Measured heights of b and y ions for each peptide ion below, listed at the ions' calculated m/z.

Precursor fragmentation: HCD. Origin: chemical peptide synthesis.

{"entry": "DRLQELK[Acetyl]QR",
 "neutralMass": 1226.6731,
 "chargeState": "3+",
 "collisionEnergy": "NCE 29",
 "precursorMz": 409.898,
 "peak_mz": [175.119, 237.145, 272.135, 293.687, 303.178, 385.219, 422.238, 473.283, 513.278, 556.830, 586.367, 642.321, 715.410, 755.405],
 "rel_int": [3000, 500, 1600, 500, 4900, 1300, 400, 10000, 3201, 400, 3301, 5000, 1200, 900],
 "ion": ["y1", "y3(2+)", "b2", "y4(2+)", "y2", "b3", "y6(2+)", "y3", "b4", "y8(2+)", "y4", "b5", "y5", "b6"]}

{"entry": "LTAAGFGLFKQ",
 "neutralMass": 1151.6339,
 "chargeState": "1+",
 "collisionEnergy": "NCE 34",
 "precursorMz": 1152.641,
 "peak_mz": [147.076, 215.139, 275.171, 286.176, 357.213, 414.235, 422.240, 535.324, 561.303, 592.345, 618.325, 731.409, 739.414, 796.435, 867.472, 878.477, 938.509],
 "rel_int": [800, 2534, 10000, 3333, 1600, 3333, 5864, 1733, 2267, 5332, 7598, 3066, 2000, 3733, 2400, 1333, 1600],
 "ion": ["y1", "b2", "y2", "b3", "b4", "b5", "y3", "y4", "b6", "y5", "b7", "b8", "y6", "y7", "y8", "b9", "y9"]}

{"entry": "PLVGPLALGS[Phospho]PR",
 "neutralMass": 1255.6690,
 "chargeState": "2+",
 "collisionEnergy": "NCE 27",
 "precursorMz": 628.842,
 "peak_mz": [175.119, 211.144, 272.172, 310.213, 367.234, 439.170, 445.728, 474.239, 496.192, 523.773, 577.371, 609.276, 648.408, 680.313, 761.492, 890.450, 947.471, 1046.539, 1159.624],
 "rel_int": [500, 10000, 7798, 4600, 3000, 500, 1500, 700, 1500, 1400, 700, 2100, 1200, 1899, 1000, 5498, 9399, 7202, 600],
 "ion": ["y1", "b2", "y2", "b3", "b4", "y3", "y8(2+)", "y9(2+)", "y4", "y10(2+)", "b6", "y5", "b7", "y6", "b8", "y8", "y9", "y10", "y11"]}

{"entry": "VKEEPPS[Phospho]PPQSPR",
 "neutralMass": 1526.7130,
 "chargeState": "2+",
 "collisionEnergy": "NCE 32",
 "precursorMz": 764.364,
 "peak_mz": [175.119, 228.171, 272.172, 341.188, 357.213, 359.204, 486.256, 487.262, 521.740, 583.309, 584.315, 586.261, 681.368, 714.830, 1042.472, 1300.557],
 "rel_int": [600, 2000, 600, 300, 1600, 600, 2800, 700, 5098, 700, 500, 300, 10000, 1300, 5698, 600],
 "ion": ["y1", "b2", "y2", "y6(2+)", "b3", "y3", "b4", "y4", "y9(2+)", "b5", "y5", "y10(2+)", "y6", "y12(2+)", "y9", "y11"]}

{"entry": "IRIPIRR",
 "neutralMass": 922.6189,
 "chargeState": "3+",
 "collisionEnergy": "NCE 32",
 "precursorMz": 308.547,
 "peak_mz": [175.119, 270.192, 271.182, 327.724, 383.277, 444.304, 480.329, 541.357],
 "rel_int": [10000, 4800, 3799, 1100, 3401, 400, 400, 1200],
 "ion": ["y1", "b2", "y4(2+)", "y5(2+)", "b3", "y3", "b4", "y4"]}

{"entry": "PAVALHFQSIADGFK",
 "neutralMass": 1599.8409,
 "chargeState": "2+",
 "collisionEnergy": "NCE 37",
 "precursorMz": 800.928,
 "peak_mz": [147.113, 169.097, 268.166, 294.181, 339.203, 351.203, 432.740, 452.287, 466.230, 476.256, 537.267, 568.317, 575.288, 589.346, 631.830, 650.351, 667.349, 716.883, 736.414, 737.383, 864.473, 865.441, 951.505, 1012.510, 1064.589, 1135.626, 1149.569, 1250.653, 1262.653, 1307.674, 1333.690],
 "rel_int": [4299, 10000, 8701, 1801, 8999, 6401, 300, 2000, 2400, 1500, 4099, 200, 1500, 3401, 200, 1400, 700, 500, 1400, 3301, 1000, 2000, 1400, 5098, 500, 200, 3301, 300, 800, 300, 700],
 "ion": ["y1", "b2", "b3", "y2", "b4", "y3", "b8(2+)", "b5", "y4", "b9(2+)", "y5", "b11(2+)", "y10(2+)", "b6", "y11(2+)", "y6", "y12(2+)", "y13(2+)", "b7", "y7", "b8", "y8", "b9", "y9", "b10", "b11", "y10", "b12", "y11", "b13", "y12"]}

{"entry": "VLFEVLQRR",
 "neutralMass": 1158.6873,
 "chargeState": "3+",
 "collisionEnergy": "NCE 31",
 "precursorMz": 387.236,
 "peak_mz": [175.119, 213.160, 286.685, 336.219, 400.741, 459.279, 474.275, 530.817, 572.363, 671.431, 800.474],
 "rel_int": [1000, 600, 100, 1400, 1100, 200, 10000, 4800, 200, 200, 100],
 "ion": ["y1", "b2", "y4(2+)", "y5(2+)", "y6(2+)", "y3", "y7(2+)", "y8(2+)", "y4", "y5", "y6"]}

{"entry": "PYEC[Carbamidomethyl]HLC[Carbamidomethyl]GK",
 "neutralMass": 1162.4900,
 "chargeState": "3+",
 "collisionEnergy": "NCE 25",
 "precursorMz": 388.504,
 "peak_mz": [147.113, 204.134, 261.123, 307.658, 344.131, 364.165, 387.673, 390.166, 400.673, 452.194, 477.249, 480.689, 509.199, 533.726, 550.197, 614.308, 687.255, 774.339, 800.340, 903.381],
 "rel_int": [500, 1000, 700, 700, 1200, 2500, 2600, 400, 300, 2000, 2500, 400, 300, 10000, 300, 1200, 800, 1899, 200, 700],
 "ion": ["y1", "y2", "b2", "y5(2+)", "b5(2+)", "y3", "y6(2+)", "b3", "b6(2+)", "y7(2+)", "y4", "b7(2+)", "b8(2+)", "y8(2+)", "b4", "y5", "b5", "y6", "b6", "y7"]}

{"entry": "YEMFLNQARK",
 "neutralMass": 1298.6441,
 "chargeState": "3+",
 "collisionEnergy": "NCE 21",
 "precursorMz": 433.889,
 "peak_mz": [293.113, 365.222, 374.251, 424.154, 438.756, 502.310, 504.276, 568.798, 571.222, 616.353, 729.437, 876.505],
 "rel_int": [2100, 400, 200, 200, 1600, 200, 10000, 4299, 200, 500, 500, 200],
 "ion": ["b2", "y6(2+)", "y3", "b3", "y7(2+)", "y4", "y8(2+)", "y9(2+)", "b4", "y5", "y6", "y7"]}